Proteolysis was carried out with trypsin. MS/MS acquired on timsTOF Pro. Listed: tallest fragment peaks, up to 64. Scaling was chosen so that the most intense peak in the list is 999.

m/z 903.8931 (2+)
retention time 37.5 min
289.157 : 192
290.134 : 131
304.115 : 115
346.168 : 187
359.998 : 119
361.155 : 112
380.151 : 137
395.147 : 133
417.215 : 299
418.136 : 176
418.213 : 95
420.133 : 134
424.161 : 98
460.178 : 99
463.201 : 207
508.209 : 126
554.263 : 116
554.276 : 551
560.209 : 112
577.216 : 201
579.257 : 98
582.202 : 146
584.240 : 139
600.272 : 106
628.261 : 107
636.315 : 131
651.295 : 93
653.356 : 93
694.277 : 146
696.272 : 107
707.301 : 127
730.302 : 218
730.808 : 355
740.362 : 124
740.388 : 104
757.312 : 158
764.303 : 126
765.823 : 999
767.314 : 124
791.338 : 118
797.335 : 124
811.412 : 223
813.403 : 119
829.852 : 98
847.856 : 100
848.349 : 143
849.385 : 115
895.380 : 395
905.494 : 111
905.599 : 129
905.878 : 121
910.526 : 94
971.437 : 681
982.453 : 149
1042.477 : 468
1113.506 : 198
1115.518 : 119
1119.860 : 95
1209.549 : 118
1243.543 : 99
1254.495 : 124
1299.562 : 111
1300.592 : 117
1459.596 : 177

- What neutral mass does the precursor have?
  Multiplying (m/z − 1.00728) by 2 gives a neutral mass of 1805.772 Da.

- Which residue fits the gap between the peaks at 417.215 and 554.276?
  That is a gap of 137.061, so it matches histidine (H) (residue mass 137.059).

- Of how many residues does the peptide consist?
  The peptide is 17 residues long.

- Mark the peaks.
  289.157 = y2 | 417.215 = y4 | 418.136 = int AC(+57.02)GE | 508.209 = b4 | 554.276 = y5 | 636.315 = y6-NH3 | 653.356 = y6 | 694.277 = b6 | 730.302 = y14++ | 730.808 = y14++ iso1 | 740.388 = y7 | 757.312 = y15-NH3++ | 765.823 = y15++ | 811.412 = y8 | 895.380 = p-NH3++ | 971.437 = y9 | 1042.477 = y10 | 1113.506 = y11 | 1299.562 = y13 | 1459.596 = y14

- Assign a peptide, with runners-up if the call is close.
  LYAC(+57.02)GEAAC(+57.02)ASVHGANR (high)

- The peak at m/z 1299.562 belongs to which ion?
  The ion observed at m/z 1299.562 is y13. It represents the last 13 residues (GEAACASVHGANR), charge 1+.